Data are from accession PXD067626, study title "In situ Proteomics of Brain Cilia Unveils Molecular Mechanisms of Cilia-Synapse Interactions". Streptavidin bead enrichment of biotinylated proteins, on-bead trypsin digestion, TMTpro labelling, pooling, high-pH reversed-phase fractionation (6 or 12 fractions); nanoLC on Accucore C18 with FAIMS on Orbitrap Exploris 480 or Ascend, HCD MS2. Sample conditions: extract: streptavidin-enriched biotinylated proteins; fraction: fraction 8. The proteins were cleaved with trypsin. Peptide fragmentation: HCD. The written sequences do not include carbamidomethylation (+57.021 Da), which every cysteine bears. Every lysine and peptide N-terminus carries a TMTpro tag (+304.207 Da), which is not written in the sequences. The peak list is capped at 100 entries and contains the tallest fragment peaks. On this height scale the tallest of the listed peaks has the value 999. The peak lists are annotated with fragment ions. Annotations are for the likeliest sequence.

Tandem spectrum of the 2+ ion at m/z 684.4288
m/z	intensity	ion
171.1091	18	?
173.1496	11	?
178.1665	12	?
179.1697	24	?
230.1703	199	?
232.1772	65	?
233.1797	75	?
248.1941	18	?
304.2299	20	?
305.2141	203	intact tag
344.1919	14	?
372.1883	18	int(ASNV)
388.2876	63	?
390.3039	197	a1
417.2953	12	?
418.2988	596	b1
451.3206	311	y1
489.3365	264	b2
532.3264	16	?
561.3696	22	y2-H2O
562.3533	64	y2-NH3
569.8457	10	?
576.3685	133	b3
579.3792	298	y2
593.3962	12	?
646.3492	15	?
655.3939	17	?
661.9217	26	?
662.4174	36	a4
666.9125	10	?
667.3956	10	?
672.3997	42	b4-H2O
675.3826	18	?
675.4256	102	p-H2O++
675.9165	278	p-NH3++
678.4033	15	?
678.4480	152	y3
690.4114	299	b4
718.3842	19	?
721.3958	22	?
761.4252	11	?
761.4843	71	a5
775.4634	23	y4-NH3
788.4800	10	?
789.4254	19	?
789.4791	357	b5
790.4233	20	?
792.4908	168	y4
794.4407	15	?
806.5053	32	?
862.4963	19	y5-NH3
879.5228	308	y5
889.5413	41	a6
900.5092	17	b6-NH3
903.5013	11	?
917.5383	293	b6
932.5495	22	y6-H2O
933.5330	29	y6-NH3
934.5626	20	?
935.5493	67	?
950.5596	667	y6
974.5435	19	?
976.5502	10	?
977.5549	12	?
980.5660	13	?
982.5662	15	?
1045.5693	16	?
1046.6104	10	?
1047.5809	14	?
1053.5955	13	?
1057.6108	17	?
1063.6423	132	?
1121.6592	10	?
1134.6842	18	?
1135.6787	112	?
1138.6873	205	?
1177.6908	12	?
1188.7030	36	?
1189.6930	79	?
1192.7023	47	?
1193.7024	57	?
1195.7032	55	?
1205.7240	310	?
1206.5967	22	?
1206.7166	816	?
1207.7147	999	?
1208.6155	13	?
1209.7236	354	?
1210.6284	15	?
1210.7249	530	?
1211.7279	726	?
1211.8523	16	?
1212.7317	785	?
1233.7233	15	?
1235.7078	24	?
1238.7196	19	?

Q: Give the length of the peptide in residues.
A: Residue count: 7.

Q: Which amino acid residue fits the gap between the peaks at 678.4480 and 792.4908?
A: The match is asparagine (N): gap 114.0428, residue mass 114.0429.

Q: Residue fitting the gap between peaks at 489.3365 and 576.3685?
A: The residue matching the gap of 87.0320 is serine (S), residue mass 87.0320.

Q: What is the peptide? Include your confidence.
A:
1. IASNVQK (high, 99%)

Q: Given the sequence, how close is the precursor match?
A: The m/z calculates to 684.4287, so the error is +0.1 ppm.

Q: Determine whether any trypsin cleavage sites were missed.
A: No missed cleavages.